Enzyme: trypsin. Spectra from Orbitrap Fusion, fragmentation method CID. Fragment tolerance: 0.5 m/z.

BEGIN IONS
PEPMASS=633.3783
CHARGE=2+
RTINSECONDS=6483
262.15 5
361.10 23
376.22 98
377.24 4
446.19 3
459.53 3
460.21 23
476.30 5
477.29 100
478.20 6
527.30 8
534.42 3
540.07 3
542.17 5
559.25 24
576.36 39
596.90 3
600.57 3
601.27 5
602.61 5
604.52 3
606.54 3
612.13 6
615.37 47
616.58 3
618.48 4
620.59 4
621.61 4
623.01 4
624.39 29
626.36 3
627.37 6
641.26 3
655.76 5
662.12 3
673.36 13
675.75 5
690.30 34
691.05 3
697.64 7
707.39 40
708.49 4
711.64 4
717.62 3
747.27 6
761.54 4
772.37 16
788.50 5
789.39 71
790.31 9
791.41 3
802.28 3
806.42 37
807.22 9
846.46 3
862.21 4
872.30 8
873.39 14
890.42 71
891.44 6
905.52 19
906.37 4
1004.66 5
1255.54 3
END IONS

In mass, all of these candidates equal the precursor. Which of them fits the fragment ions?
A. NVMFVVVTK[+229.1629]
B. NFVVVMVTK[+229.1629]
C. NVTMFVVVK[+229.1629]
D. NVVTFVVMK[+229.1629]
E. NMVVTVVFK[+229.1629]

Choice B (NFVVVMVTK[+229.1629]). For the b and y ions, the match counts are 8 for A, 14 for B, 8 for C, 6 for D and 4 for E.

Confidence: very high, 99%
Explained peaks: 262.15 -> b2; 361.10 -> b3; 376.22 -> y1; 377.24 -> y1 iso1; 460.21 -> b4; 477.29 -> y2; 478.20 -> y2 iso1; 542.17 -> b5-NH3; 559.25 -> b5; 576.36 -> y3; 624.39 -> prec-H2O++; 673.36 -> b6-NH3; 690.30 -> b6; 707.39 -> y4; 708.49 -> y4 iso1; 772.37 -> b7-NH3; 788.50 -> y5-H2O; 789.39 -> b7; 790.31 -> b7 iso1; 806.42 -> y5; 807.22 -> y5 iso1; 872.30 -> b8-H2O; 873.39 -> b8-NH3; 890.42 -> b8; 891.44 -> b8 iso1; 905.52 -> y6; 906.37 -> y6 iso1; 1004.66 -> y7